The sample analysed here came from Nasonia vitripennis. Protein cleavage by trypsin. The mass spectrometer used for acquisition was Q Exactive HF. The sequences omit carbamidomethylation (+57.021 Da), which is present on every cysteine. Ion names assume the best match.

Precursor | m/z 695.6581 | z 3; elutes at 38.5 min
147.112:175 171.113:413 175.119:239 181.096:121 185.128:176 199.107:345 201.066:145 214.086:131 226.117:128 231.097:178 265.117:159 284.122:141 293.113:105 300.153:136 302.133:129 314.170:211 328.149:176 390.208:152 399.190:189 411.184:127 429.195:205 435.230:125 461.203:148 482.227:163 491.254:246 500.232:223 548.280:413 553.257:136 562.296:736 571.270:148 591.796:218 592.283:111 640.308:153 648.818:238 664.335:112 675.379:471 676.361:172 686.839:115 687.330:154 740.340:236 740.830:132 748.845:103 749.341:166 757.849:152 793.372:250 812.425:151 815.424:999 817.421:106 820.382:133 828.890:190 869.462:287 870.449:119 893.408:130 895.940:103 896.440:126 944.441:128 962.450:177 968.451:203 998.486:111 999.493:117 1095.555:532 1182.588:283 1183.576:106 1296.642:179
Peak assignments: 171.113 a2, 175.119 y1, 181.096 b2-H2O, 185.128 internal-IA, 199.107 b2, 231.097 internal-TE, 284.122 internal-PEG, 300.153 b3, 302.133 internal-TEA, 328.149 internal-PTE, 390.208 y3, 411.184 b4-H2O, 429.195 b4, 435.230 y8²⁺, 482.227 b5-H2O, 491.254 y4, 500.232 b5, 548.280 y10²⁺, 553.257 b6-H2O, 562.296 y5, 571.270 b6, 591.796 y11²⁺, 640.308 y12-NH3²⁺, 648.818 y12²⁺, 675.379 y6, 748.845 y13-H2O²⁺, 749.341 y13-NH3²⁺, 757.849 y13²⁺, 793.372 y14²⁺, 812.425 y7, 820.382 y15-NH3²⁺, 828.890 y15²⁺, 869.462 y8, 893.408 y16²⁺, 998.486 y9, 999.493 y9 isotope, 1095.555 y10, 1182.588 y11, 1296.642 y12
Shortlist:
* TPTEAAW(+31.99)NSPEGHIATSQR	0.90
Modified residues: dioxidation on W7
Elemental formula: C87H133N27O33
Mass error: -1.6 ppm
Bonds covered: 16 of 18
From protein: Cystathionine beta-synthase (100115316, A0A7M7GAW2)
Protein positions: 152-170
Species: Nasonia vitripennis
Neutral mass: 2083.952 Da
Stretches of unproven order: T1-P2, S17-Q18